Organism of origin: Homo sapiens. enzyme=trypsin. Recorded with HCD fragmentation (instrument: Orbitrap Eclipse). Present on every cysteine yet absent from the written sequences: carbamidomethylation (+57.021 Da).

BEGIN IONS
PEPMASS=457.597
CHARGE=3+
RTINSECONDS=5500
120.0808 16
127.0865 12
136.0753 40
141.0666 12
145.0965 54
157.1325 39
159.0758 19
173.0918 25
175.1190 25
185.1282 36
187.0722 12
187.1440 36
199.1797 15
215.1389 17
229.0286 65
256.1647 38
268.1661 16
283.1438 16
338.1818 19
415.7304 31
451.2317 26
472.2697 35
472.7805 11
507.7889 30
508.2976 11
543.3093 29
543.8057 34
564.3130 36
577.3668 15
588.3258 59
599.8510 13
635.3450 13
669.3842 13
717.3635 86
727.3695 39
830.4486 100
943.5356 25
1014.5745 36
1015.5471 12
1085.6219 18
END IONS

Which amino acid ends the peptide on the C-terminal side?
Arginine, written R.

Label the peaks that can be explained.
175.1190 = y1, 338.1818 = y2, 588.3258 = y4, 717.3635 = y5, 830.4486 = y6, 415.7304 = y6²⁺, 943.5356 = y7, 472.2697 = y7²⁺, 1014.5745 = y8, 507.7889 = y8²⁺, 1085.6219 = y9, 543.3093 = y9²⁺, 599.8510 = y10²⁺, 173.0918 = b2, 268.1661 = b3-H2O, 508.2976 = b10-H2O²⁺, 145.0965 = a2, 157.1325 = int LA-CO, 185.1282 = int LA, 187.1440 = int TL-CO, 215.1389 = int TL, 256.1647 = int LAA, 136.0753 = imm(Y), 543.8057 = y9²⁺ iso1

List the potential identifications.
1) ATLAAIIEHLYR, 0.99

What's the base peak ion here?
For m/z 830.4486, the assignment is y6: the last 6 residues (IEHLYR), charge 1+.

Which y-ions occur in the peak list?
y1, y2, y4, y5, y6, y7, y8, y9 and y10.

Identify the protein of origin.
Arf-GAP with Rho-GAP domain, ANK repeat and PH domain-containing protein 2 (ARAP2, Q8WZ64), residues 1238 to 1249.